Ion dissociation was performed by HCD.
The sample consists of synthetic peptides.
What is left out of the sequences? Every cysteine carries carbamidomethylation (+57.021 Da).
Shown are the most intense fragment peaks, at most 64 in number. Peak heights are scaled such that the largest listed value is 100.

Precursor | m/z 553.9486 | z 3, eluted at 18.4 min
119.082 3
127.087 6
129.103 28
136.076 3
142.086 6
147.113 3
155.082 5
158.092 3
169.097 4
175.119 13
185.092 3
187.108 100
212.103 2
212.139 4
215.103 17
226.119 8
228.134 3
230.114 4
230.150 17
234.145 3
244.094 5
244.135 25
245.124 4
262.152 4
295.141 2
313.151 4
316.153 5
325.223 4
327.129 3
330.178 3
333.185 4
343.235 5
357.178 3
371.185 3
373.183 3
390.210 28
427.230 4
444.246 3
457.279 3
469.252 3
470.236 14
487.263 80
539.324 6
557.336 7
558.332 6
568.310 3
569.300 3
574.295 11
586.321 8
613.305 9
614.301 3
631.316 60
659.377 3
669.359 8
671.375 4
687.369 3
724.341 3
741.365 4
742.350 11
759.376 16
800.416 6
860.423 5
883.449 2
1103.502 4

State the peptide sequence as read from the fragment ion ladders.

Precursor m/z = 553.9486, charge = 3+, neutral mass = 1658.824 Da.

Reading the y ions from the C-terminus, with water plus a proton (19.018) as the start:
y1 175.119: +156.101 = R
y2 262.152: +87.033 = S
y3 333.185: +71.033 = A
y4 390.210: +57.025 = G
y5 487.263: +97.053 = P
y6 574.295: +87.032 = S
y7 631.316: +57.021 = G
y8 759.376: +128.060 = Q
y9 860.423: +101.047 = T
y11 1103.502: +243.079 = possibly D + Q, or E + N (order not shown)
Last y ion to whole peptide (MH+): 556.33 = an open gap

The b series goes from the N-terminus, and its starting value is a proton (1.007):
b2 215.103: +214.096 = possibly D + V (order not shown)
b3 316.153: +101.050 = T
b4 444.246: +128.093 = K
b6 671.375: +227.129 = possibly A + R, or L/I + N, or Q + V (order not shown)
b7 800.416: +129.041 = E

Across the two ladders, b 444.246 to the complement of y 1103.502: 113.09 = L/I
Across the two ladders, b 671.375 to the complement of y 1103.502: 114.04 = N

From these steps alone: [214.096]TKLNETQGSPGASR. L is written for L/I.

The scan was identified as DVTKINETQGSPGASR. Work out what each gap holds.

214.096 Da is DV, whose residues add up to 214.095.
The peptide's calculated mass is 1658.822 Da.

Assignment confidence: near certain, 99%
Peak identities:
* 175.119 = y(1)
* 262.152 = y(2)
* 333.185 = y(3)
* 390.210 = y(4)
* 487.263 = y(5)
* 244.135 = y(5)^2
* 574.295 = y(6)
* 631.316 = y(7)
* 759.376 = y(8)
* 860.423 = y(9)
* 1103.502 = y(11)
* 215.103 = b(2)
* 316.153 = b(3)
* 444.246 = b(4)
* 671.375 = b(6)
* 800.416 = b(7)
* 158.092 = y(1)-NH3
* 245.124 = y(2)-NH3
* 373.183 = y(4)-NH3
* 469.252 = y(5)-H2O
* 470.236 = y(5)-NH3
* 613.305 = y(7)-H2O
* 741.365 = y(8)-H2O
* 742.350 = y(8)-NH3
* 371.185 = y(8)-H2O^2
* 539.324 = b(5)-H2O
* 883.449 = b(8)-H2O
* 187.108 = a(2)
* 127.087 = internal PG-CO
* 155.082 = internal PG
* 185.092 = internal SP
* 212.103 = internal TQ-H2O
* 212.139 = internal TK-H2O
* 226.119 = internal PGA
* 228.134 = internal IN
* 230.114 = internal TQ
* 230.150 = internal TK
* 244.094 = internal NE
* 313.151 = internal SPGA
* 325.223 = internal TKI-H2O
* 343.235 = internal TKI
* 357.178 = internal INE
* 457.279 = internal TKIN